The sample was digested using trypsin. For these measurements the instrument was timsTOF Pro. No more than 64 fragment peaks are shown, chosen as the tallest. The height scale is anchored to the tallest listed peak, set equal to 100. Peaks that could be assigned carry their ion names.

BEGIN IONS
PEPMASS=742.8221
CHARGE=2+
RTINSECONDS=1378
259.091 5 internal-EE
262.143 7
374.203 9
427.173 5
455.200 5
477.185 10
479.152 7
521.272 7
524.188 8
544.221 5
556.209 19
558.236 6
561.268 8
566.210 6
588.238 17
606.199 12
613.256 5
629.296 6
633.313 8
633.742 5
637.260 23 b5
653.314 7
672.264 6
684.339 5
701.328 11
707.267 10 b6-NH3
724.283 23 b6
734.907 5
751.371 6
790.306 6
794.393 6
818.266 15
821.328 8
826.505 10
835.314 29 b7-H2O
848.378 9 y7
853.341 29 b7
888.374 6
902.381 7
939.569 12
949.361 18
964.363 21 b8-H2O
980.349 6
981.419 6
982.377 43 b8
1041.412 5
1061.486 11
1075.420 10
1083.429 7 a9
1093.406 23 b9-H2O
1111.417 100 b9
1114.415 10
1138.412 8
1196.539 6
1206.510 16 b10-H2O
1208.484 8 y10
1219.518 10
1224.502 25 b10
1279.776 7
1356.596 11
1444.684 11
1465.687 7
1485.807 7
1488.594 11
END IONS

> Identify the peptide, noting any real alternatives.
YLDNMSEEEILE - 0.99